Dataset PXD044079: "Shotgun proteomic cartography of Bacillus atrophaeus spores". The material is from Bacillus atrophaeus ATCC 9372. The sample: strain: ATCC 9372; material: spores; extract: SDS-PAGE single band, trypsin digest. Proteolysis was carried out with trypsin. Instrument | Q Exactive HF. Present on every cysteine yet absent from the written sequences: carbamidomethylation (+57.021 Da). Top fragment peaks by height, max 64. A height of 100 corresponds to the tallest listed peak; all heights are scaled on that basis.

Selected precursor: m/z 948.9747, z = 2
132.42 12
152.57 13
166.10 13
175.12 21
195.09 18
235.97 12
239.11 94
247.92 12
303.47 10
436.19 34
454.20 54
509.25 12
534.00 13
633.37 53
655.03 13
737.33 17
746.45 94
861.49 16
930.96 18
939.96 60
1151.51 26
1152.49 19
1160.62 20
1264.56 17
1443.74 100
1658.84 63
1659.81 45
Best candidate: HTSQPADDALDIPTFLR (90%)
Formula: C83H129N23O28
Theoretical neutral mass: 1895.9377 Da
Mass error: -1.5 ppm
Matched intensity: 73%
Protein match: Cell division protein FtsZ (ftsZ, A0ABM5LVY4)
Taxon: Bacillus atrophaeus
Order taken from the database: H1-T2, S3-Q4, P5-D7, D8-L10, P13-L16
Ion assignments: 175.12: y1, 633.37: y5, 746.45: y6, 861.49: y7, 1160.62: y10, 1443.74: y13, 1658.84: y15, 239.11: b2, 454.20: b4, 737.33: b7, 1264.56: b12, 436.19: b4-H2O, 939.96: precursor-H2O(2+)